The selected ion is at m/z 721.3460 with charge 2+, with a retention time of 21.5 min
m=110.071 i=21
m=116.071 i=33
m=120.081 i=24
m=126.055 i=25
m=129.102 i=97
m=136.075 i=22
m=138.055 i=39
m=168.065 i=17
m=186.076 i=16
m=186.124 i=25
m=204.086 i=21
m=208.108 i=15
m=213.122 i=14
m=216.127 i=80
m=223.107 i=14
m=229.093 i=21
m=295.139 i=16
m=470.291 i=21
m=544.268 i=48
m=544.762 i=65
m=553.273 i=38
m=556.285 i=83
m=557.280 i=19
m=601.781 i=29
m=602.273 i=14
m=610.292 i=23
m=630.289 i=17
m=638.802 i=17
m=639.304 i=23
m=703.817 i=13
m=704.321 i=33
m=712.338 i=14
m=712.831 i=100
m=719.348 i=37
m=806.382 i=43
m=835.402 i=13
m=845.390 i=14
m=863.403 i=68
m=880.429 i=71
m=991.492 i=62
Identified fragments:
120.081 imm F
136.075 imm Y
186.124 internal GK
223.107 y2
229.093 internal NN
544.268 b11-18^2
544.762 b11-17^2
553.273 b11^2
556.285 b6
601.781 b12-17^2
610.292 b12^2
630.289 b13-17^2
638.802 b13^2
639.304 b13^2 iso1
712.338 p-18^2
712.831 p-17^2
719.348 b7
806.382 b8
835.402 a9
845.390 b9-18
863.403 b9
991.492 b10
First choice: RGIGGDYSGKNNGF
Confidence: 0.99
Mods: none
Calculated mass: 1440.6746 Da
Error: +2.0 ppm
Bond coverage: 8 of 13
Protein: Peptidase S1 domain-containing protein (HERILL_LOCUS11339, A0A7R8YX87)
Location: 136-149
Neutral mass: 1440.677 Da
Order not fixed by the main ion series: R1-D6

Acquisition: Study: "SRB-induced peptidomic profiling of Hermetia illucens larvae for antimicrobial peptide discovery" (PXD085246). This one is from Hermetia illucens. The study looks for antimicrobial peptides that black soldier fly larvae make when challenged with the sulfate-reducing bacterium Desulfovibrio vulgaris. Fifth-instar larvae injected with D. vulgaris were compared with untreated control larvae by peptidomics, and upregulated peptides were screened as antimicrobial candidates. No protease was used to prepare these peptides. Instrument used: Q Exactive HF-X. Fragmentation used: HCD.